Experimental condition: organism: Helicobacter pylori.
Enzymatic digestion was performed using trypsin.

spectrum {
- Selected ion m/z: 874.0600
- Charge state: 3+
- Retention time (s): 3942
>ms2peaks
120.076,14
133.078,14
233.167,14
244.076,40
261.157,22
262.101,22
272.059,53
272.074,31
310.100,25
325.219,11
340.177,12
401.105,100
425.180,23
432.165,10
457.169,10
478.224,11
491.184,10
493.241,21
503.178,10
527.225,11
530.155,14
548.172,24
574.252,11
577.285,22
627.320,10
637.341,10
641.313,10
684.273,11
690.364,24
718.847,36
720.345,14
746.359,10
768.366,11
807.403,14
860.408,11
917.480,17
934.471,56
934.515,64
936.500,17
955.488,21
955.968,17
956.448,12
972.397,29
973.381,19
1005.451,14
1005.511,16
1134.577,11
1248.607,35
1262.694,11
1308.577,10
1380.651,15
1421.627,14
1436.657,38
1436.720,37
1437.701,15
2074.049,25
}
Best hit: [-17.0265]-QC[+57.0215]EFYNFLVGMNEAPFIC[+57.0215]NRK
ID confidence: 0.99
Modified residues: cyclisation to pyroglutamate on the N-terminus, carbamidomethylation on C2 and carbamidomethylation on C18
Molecular formula: C117H170N30O33S3
Calculated mass: 2619.1709 Da
Precursor error: -4.8 ppm
Cleavages seen: 12 of 20
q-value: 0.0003
Taxon: Helicobacter pylori
Measured neutral mass: 2619.158 Da
Peak annotations:
mz,ion
244.076,a2
272.074,b2
401.105,b3
425.180,int FYN
548.172,b4
577.285,y4
690.364,y5
718.847,y12^2
768.366,y13^2
917.480,y7-17
934.471,y7
955.488,y16^2
1005.511,y8
1134.577,y9
1248.607,y10
1436.657,y12